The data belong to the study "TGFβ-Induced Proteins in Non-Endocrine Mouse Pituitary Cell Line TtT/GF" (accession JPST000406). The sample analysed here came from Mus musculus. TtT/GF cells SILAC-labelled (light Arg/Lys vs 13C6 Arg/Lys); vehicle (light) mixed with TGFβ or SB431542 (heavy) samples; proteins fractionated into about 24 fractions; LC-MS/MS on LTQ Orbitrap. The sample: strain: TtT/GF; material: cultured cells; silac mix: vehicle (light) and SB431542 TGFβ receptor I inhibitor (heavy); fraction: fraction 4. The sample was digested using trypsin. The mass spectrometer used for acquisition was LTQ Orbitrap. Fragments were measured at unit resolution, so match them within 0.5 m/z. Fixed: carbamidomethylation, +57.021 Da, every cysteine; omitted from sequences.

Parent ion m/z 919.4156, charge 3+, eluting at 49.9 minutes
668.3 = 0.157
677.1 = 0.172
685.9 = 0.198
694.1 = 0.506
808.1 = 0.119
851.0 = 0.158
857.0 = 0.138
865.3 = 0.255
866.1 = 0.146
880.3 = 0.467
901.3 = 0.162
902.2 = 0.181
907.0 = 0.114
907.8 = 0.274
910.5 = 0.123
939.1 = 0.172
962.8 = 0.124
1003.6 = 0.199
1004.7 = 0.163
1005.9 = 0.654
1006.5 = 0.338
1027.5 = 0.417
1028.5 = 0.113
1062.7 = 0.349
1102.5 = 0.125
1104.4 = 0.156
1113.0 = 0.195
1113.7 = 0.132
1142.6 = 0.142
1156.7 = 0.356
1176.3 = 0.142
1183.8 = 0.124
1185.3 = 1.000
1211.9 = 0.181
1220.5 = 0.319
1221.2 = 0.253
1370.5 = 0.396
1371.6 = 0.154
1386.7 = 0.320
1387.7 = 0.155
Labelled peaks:
ion	m/z
y6+	668.3
y8+	880.3
y9+	1027.5
y10+	1142.6
y12+	1386.7
y12++	694.1
y17++	962.8
y18++	1005.9
y19++	1062.7
y20++	1113.0
y21++	1156.7
y22++	1185.3
y23++	1220.5
b14+	1370.5
b14++	685.9
b16++	808.1
b17++	865.3
b18++	939.1
b21++	1102.5
y9+ isotope	1028.5
b14+ isotope	1371.6
y12+ isotope	1387.7
Ranking:
#1 MGQAGSTISNSHAQPFDFPDDSQNAK[+6.0201] - confident
Modifications: a heavy SILAC label on K26
Formula: C109[13C]6H172N34O43S
Calculated monoisotopic mass: 2755.2240 Da
Intensity explained: 68%
Backbone bonds with an ion: 13 of 25
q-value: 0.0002
From protein: Gap junction alpha-1 protein (Gja1, P23242)
Species: Mus musculus